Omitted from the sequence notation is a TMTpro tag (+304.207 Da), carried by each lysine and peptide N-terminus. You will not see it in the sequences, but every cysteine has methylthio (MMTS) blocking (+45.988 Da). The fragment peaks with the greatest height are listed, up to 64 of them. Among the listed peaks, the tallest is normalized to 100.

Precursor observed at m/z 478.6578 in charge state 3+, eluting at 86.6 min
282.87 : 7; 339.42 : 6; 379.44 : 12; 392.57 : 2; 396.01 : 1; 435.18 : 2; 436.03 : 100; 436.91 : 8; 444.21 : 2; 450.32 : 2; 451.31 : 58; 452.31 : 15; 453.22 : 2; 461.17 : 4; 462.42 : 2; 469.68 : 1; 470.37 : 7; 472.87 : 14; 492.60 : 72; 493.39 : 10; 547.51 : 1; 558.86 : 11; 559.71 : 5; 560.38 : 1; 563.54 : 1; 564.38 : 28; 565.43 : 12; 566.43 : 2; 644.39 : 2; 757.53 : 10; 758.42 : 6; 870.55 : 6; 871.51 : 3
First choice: LPELLLK - medium, 70%
Observed mass: 1432.952 Da
Explained peaks:
282.87 → y2²⁺
339.42 → y3²⁺
379.44 → b4²⁺
436.03 → b5²⁺
451.31 → y1
452.31 → y1 iso1
472.87 → p-H2O³⁺
492.60 → b6²⁺
564.38 → y2
565.43 → y2 iso1
644.39 → b3
757.53 → b4
758.42 → b4 iso1
870.55 → b5
871.51 → b5 iso1

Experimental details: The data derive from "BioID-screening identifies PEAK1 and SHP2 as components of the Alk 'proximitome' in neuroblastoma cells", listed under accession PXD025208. The sample under study is from Homo sapiens. Sample conditions: strain: neuroblastoma cell line expressing inducible ALK-BirA*; material: cells; extract: streptavidin pull-down of biotinylated proteins. Peptides were produced with trypsin as the protease. Fragmentation was carried out by CID, with Orbitrap Fusion Lumos as the instrument. Low-resolution MS/MS; allow 0.5 m/z on fragment masses.